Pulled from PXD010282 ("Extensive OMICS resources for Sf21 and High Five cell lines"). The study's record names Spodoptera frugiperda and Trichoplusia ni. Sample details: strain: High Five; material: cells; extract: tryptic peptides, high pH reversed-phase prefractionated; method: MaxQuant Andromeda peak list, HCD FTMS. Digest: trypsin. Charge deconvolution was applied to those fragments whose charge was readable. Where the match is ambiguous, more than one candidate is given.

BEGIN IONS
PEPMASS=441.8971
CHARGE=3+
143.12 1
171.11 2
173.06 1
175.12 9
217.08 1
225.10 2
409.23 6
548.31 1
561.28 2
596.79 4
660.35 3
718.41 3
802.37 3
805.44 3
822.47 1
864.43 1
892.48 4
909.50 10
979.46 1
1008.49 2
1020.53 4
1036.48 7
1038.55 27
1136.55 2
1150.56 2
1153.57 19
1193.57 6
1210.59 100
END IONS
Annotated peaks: 143.12 (a2+), 171.11 (b2+), 173.06 (GD internal), 175.12 (y1+), 217.08 (ES internal), 409.23 (y3+), 548.31 (y4-NH3+), 596.79 (y11-H2O++), 718.41 (y6-NH3+), 805.44 (y7-NH3+), 822.47 (y7+), 892.48 (y8-NH3+), 909.50 (y8+), 1020.53 (y9-H2O+), 1038.55 (y9+), 1136.55 (y10-NH3+), 1153.57 (y10+), 1193.57 (y11-NH3+), 1210.59 (y11+)
Likeliest peptide: IGDESSGLRPHR (confident, 99%)
Calculated monoisotopic mass: 1322.6691 Da
Error: +0.3 ppm
Intensity explained: 90%
Bond coverage: 7 of 11
Observed mass: 1322.669 Da
Order taken from the database: S6-R9, P10-H11